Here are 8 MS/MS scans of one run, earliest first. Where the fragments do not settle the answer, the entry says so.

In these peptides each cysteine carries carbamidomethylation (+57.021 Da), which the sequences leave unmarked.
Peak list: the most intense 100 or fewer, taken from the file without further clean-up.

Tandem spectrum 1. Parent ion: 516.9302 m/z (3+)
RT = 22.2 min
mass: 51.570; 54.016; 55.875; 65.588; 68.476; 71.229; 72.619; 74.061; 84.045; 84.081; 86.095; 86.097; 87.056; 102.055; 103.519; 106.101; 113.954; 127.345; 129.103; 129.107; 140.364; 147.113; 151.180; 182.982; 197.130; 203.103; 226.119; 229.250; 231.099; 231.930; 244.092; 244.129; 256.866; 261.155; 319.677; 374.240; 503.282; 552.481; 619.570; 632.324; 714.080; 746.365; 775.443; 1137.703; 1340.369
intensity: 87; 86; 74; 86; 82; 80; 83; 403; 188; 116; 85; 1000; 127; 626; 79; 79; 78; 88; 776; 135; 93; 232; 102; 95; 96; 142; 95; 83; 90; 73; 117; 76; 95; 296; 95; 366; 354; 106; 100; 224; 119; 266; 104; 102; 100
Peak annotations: 74.061 y1^2+ | 84.045 Imm-E-H2O | 84.081 Imm-K-NH3 | 86.097 Imm-L/I | 87.056 Imm-N | 102.055 Imm-E | 129.103 y1-H2O | 147.113 y1 | 203.103 internal TT | 231.099 internal ET | 244.092 internal EN | 244.129 y2-NH3 | 261.155 y2 | 374.240 y3 | 503.282 y4 | 632.324 y5 | 746.365 y6
Proposed sequence: IKETTTENEELNK, 0.98
Formula: C64H109N17O27
Cleavages seen: 6 of 12
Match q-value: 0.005
Protein's organism: Cryptococcus neoformans

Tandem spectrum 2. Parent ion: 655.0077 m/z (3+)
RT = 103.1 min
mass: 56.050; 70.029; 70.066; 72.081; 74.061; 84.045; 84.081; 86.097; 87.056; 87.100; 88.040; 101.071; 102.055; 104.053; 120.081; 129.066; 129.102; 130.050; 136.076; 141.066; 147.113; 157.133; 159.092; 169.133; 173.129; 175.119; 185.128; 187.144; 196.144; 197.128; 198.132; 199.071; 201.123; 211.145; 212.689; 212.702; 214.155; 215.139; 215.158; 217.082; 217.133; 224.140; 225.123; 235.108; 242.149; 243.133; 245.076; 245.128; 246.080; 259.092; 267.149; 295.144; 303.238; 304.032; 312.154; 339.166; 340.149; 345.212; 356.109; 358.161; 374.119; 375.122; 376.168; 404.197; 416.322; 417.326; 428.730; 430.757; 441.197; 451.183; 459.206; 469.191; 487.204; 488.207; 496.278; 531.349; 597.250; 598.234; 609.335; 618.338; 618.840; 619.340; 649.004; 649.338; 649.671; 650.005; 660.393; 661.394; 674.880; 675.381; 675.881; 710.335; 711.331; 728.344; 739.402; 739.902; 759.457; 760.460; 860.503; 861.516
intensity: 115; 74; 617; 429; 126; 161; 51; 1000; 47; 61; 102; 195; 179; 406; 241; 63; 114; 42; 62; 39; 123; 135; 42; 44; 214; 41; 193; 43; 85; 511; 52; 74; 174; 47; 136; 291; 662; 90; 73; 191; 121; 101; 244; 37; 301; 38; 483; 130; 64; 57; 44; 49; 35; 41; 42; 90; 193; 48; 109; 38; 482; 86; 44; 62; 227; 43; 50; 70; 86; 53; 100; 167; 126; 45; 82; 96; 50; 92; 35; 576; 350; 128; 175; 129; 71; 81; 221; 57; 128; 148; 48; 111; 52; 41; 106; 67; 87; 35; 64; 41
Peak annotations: none made
Proposed sequence: no peptide assigned

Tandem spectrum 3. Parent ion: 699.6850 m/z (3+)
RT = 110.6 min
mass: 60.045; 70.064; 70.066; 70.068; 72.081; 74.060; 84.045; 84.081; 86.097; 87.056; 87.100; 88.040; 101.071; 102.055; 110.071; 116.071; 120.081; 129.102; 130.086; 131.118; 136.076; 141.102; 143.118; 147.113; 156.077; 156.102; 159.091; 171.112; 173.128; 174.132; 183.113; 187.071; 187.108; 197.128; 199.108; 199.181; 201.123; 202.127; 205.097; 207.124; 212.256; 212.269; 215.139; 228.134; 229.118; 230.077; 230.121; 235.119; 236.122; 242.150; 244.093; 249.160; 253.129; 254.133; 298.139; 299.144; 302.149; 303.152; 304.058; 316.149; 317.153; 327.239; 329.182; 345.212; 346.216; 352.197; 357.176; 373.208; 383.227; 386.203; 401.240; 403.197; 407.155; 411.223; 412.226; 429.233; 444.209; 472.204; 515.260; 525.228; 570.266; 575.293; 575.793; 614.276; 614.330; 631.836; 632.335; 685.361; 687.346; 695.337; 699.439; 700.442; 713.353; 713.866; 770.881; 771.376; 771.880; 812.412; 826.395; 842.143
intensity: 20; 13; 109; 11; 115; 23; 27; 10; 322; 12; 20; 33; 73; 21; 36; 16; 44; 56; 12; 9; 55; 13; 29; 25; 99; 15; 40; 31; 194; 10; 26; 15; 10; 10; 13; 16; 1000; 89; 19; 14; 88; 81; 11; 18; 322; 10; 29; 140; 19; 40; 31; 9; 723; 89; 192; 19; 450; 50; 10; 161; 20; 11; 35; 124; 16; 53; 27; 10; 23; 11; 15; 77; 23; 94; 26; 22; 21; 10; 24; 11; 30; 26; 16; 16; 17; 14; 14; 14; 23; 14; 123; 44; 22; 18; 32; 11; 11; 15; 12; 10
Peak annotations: none made
Proposed sequence: no reliable match

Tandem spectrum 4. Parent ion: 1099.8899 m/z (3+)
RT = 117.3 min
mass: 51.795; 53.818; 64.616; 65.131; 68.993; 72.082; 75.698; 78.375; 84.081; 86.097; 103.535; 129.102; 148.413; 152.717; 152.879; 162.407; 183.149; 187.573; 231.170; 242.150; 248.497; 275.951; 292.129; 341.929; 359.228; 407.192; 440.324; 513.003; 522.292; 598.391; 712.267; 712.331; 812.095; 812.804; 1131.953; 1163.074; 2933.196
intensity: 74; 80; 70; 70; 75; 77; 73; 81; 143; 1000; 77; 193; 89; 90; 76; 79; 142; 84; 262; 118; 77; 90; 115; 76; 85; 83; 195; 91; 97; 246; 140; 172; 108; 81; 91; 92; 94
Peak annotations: 72.082 Imm-V | 84.081 Imm-K-NH3 | 86.097 Imm-L/I | 129.102 y1-H2O | 522.292 y4
Proposed sequence: KPRFQQGAFTITHYAHEVTYDVEGFVEK, 0.60

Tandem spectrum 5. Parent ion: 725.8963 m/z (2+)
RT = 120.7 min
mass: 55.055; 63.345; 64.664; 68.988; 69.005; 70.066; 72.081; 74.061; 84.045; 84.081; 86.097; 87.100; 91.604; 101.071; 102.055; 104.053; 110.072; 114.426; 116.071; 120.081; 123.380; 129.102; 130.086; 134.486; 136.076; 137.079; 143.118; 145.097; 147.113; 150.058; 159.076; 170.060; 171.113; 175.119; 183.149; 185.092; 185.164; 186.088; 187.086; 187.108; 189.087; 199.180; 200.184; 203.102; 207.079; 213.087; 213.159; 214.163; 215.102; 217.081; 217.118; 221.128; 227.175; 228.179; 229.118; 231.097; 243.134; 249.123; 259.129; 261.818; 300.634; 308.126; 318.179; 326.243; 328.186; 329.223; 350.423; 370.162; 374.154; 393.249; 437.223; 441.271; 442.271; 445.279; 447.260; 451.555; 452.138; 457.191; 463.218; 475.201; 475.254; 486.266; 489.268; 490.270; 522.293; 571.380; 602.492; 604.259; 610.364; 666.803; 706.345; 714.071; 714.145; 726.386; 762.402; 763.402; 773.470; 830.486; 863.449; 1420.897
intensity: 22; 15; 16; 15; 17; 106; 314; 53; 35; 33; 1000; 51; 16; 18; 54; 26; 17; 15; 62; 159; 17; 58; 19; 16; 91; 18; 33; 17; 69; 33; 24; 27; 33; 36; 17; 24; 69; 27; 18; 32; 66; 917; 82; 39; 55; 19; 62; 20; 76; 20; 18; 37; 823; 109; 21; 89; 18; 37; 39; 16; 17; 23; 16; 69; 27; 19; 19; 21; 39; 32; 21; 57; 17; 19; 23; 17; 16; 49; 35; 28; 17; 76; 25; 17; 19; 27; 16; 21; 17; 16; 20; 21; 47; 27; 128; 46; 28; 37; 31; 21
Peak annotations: none made
Proposed sequence: no confident match

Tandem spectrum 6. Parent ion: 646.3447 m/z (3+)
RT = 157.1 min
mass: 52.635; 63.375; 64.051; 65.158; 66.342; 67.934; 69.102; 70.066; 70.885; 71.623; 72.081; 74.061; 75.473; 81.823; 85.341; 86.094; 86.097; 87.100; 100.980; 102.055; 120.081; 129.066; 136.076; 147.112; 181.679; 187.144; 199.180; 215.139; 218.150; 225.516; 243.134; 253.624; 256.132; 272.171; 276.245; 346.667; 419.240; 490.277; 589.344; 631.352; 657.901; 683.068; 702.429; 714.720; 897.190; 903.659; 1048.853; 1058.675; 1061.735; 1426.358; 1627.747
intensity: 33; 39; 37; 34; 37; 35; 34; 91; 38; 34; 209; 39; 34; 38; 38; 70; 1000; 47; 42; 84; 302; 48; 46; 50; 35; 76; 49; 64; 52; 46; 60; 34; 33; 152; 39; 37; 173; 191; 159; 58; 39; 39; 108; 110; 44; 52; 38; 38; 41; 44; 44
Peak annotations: none made
Proposed sequence: no confident match

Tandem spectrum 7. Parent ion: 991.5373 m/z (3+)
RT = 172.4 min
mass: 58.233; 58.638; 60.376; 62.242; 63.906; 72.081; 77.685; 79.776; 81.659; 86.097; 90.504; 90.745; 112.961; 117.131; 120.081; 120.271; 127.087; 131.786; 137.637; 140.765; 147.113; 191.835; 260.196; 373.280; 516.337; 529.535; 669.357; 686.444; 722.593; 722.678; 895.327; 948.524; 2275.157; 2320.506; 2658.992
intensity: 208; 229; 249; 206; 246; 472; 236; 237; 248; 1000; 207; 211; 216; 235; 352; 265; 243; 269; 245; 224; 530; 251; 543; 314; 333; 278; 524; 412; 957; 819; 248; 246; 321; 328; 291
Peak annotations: none made
Proposed sequence: unknown

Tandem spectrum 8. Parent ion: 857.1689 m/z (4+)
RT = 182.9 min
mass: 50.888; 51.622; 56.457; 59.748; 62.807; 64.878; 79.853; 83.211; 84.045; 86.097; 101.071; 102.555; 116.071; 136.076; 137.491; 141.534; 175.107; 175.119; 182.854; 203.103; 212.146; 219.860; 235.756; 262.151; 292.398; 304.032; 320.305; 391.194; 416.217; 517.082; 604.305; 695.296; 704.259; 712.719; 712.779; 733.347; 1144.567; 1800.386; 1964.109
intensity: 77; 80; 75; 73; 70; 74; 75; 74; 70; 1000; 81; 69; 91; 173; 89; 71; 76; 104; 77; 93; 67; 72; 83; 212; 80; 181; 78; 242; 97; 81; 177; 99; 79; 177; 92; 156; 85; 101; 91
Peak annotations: none made
Proposed sequence: unknown

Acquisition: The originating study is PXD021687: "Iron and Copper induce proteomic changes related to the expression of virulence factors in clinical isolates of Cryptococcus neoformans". organism=Cryptococcus neoformans VNI. The study asks how combined iron and copper exposure changes the cytoplasmic proteome of two clinical isolates of Cryptococcus neoformans var. grubii VNI with high and low pathogenicity. Each isolate was grown in minimal medium with or without 50 µM iron plus 500 µM copper, in four biological replicates, and the conditions were compared by label-free quantitative proteomics. Conditions of this sample: strain: clinical isolate 2807 (VNI); material: cytoplasmic protein extract of yeast cells; medium: minimal medium. Digestion protease: trypsin. Acquired on Q Exactive HF.